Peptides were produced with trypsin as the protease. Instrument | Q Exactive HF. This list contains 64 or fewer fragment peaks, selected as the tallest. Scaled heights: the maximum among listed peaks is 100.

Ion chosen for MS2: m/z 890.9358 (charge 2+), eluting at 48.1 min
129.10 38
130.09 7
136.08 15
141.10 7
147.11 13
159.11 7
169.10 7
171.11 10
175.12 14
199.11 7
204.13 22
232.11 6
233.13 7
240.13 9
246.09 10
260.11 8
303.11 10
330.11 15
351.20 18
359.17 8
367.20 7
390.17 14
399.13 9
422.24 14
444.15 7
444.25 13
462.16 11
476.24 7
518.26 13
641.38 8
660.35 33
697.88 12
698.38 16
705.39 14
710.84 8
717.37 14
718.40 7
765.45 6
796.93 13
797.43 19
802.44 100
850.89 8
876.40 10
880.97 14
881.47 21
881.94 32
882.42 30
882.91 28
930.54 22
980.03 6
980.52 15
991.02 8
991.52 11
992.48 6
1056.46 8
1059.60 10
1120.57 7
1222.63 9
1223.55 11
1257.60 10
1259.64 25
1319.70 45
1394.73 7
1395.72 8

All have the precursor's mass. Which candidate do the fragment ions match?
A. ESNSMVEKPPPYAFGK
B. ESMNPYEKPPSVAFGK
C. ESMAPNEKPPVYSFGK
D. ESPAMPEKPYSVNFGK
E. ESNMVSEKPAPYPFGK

Candidate B, ESMNPYEKPPSVAFGK. b and y ions matched to peaks: 4 for A, 11 for B, 5 for C, 3 for D and 6 for E.

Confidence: 99%
Marked peaks: 147.11 y1; 204.13 y2; 351.20 y3; 422.24 y4; 705.39 y7; 802.44 y8; 930.54 y9; 1319.70 y12; 660.35 y12^2; 717.37 y13^2; 462.16 b4; 129.10 y1-H2O; 130.09 y1-NH3; 330.11 b3-H2O; 444.15 b4-H2O; 882.42 precursor-NH3^2; 171.11 internal-VA; 246.09 internal-MN; 390.17 internal-PYE; 518.26 internal-PYEK; 136.08 imm Y